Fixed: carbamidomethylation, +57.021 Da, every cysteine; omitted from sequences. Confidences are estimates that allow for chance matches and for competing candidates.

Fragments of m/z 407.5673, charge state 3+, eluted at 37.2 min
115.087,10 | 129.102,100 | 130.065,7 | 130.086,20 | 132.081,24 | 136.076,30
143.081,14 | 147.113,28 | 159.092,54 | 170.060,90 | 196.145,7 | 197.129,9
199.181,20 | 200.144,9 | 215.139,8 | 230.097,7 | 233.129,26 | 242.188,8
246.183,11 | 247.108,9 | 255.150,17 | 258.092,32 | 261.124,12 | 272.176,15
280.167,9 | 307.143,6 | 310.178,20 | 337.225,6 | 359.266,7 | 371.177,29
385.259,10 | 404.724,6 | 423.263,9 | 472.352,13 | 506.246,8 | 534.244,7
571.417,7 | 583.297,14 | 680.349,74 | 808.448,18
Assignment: WLLKPCIYK [high]
Mass error: +1.1 ppm
Intensity explained: 53%
Bonds covered: 6 of 8
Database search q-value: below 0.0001
Source protein: 25S rRNA (adenine(645)-N(1))-methyltransferase (RRP8, P38961)
Order not shown by the fragments: W1-L3
Peaks accounted for: y1-H2O (129.102); y5 (680.349); imm(W) (159.092); imm(Y) (136.076); internal PCI (371.177); y1 (147.113); y1-NH3 (130.086); y2 (310.178); y6 (808.448); a2 (272.176); y4 (583.297); a3 (385.259); y3 (423.263); internal PCIY (534.244); y6^2 (404.724)

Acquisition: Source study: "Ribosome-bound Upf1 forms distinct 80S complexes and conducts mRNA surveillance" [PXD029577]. The sample was sourced from Saccharomyces cerevisiae. Sample conditions: method: Orbitrap Fusion Lumos, C-terminal FLAG tag dataset. Protease used: trypsin.